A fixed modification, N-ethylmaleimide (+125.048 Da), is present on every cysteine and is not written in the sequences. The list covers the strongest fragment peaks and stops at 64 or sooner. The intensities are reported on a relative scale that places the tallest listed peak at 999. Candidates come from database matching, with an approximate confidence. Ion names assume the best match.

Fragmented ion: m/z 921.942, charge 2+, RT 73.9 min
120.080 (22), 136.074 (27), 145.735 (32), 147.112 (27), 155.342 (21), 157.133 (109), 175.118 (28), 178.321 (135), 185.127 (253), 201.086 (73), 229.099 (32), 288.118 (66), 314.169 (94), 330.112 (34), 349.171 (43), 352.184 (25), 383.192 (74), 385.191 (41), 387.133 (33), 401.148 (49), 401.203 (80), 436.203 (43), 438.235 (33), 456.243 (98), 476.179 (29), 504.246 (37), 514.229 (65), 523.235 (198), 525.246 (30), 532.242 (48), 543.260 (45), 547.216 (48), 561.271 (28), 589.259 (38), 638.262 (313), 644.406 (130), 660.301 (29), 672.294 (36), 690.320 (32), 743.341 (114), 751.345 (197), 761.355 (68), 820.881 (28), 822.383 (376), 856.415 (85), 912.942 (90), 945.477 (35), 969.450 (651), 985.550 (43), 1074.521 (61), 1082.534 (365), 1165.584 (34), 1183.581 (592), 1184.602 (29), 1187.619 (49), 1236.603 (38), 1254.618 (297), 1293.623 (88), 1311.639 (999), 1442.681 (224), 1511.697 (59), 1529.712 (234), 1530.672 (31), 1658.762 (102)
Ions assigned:
147.11 y1 +K
349.17 y3 +SD
436.20 y4 +S
523.24 y5 +S
638.26 y6 +D
751.35 y7 +I
822.38 y8 +A
969.45 y9 +F
1082.53 y10 +L
1183.58 y11 +T
1254.62 y12 +A
1311.64 y13 +G
1442.68 y14 +M
1529.71 y15 +S
1658.76 y16 +E
185.13 b2 +IA
314.17 b3 +E
401.20 b4 +S
532.24 b5 +M
589.26 b6 +G
660.30 b7 +A
761.36 b8 +T
1236.60 y12-H2O
1293.62 y13-H2O
1511.70 y15-H2O
820.88 y16-H2O^2+
383.19 b4-H2O
514.23 b5-H2O
743.34 b8-H2O
856.42 b9-H2O
1074.52 b11-H2O
1187.62 b12-H2O
157.13 a2
504.25 a5
561.27 a6
912.94 parent-H2O^2+
201.09 internal-AE
288.12 internal-AES
120.08 F immonium
Putative peptide: IAESMGATLFAIDSSSDK
Confidence: almost certain
PTMs: none | Calculated monoisotopic mass: 1841.8717 Da | Matched intensity: 85% | Bonds covered: 15 of 17 | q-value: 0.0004 | Precursor neutral mass: 1841.869 Da

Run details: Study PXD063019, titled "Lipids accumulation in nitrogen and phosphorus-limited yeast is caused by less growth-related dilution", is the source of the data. Organisms in this study: Yarrowia lipolytica and Rhodotorula toruloides. Conditions of this sample: strain: IFO0880; material: cells; method: label-free data-dependent acquisition, Orbitrap Fusion Lumos. The enzyme used for digestion was trypsin. Peptides were fragmented with HCD.